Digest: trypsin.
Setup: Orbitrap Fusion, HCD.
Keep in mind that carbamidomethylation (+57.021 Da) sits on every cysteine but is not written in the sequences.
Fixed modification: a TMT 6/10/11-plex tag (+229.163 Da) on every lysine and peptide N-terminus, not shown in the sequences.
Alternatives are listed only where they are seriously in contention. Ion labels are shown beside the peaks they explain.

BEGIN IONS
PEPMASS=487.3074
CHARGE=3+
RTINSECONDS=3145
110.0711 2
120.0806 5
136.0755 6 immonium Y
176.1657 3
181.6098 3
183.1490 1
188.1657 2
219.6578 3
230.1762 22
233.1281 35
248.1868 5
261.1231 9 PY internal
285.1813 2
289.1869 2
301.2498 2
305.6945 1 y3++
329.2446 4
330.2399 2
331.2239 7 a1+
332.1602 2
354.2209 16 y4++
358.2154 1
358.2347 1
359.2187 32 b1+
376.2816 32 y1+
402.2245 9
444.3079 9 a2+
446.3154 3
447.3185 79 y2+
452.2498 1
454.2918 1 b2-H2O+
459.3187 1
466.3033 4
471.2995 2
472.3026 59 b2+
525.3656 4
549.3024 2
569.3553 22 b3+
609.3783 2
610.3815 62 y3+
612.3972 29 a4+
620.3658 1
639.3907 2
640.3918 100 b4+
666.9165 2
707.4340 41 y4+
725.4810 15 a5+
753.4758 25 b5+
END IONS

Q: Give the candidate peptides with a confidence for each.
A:
1) ELPALPYAK [99%]